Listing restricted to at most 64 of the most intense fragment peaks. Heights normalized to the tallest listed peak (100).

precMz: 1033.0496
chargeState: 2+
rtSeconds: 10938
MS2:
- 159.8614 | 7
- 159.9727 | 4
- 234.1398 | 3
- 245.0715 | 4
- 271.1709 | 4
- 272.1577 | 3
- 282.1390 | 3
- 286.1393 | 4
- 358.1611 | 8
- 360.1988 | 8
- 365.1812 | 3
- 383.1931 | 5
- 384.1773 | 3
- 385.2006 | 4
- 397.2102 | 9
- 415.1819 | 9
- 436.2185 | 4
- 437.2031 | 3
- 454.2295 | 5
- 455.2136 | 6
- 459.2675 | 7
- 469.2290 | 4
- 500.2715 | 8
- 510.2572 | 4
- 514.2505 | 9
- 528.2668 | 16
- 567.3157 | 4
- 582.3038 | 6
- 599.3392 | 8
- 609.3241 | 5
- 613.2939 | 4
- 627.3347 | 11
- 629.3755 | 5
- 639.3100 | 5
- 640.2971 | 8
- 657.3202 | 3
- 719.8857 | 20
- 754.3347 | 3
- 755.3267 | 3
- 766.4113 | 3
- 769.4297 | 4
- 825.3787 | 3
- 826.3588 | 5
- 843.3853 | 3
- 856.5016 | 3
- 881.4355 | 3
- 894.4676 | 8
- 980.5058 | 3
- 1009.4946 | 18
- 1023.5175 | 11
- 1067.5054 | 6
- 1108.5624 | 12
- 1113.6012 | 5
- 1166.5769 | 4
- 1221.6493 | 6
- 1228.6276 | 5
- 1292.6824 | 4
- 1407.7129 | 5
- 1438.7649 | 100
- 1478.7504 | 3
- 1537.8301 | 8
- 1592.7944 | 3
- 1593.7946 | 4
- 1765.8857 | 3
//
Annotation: [(360.1988, "y4"), (459.2675, "y5"), (629.3755, "y7"), (856.5016, "y9"), (1113.6012, "y11"), (1228.6276, "y12"), (1438.7649, "y14"), (719.8857, "y14²⁺"), (1537.8301, "y15"), (286.1393, "b3"), (415.1819, "b4"), (528.2668, "b5"), (627.3347, "b6"), (510.2572, "b5-H2O"), (609.3241, "b6-H2O"), (500.2715, "a5"), (599.3392, "a6"), (358.1611, "int. LDE"), (454.2295, "int. PLDQ")]
Suggested sequence: GLDELVPLDQEQVAVVGAGR
Confidence in the match: 99%
Modified residues: none
Chemical formula: C89H149N25O31
Calculated monoisotopic mass: 2064.0851 Da
Intensity explained: 51%
Bond coverage: 10 of 19
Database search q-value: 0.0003

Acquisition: The protease here was trypsin. Precursors were fragmented using HCD; instrument: Q Exactive.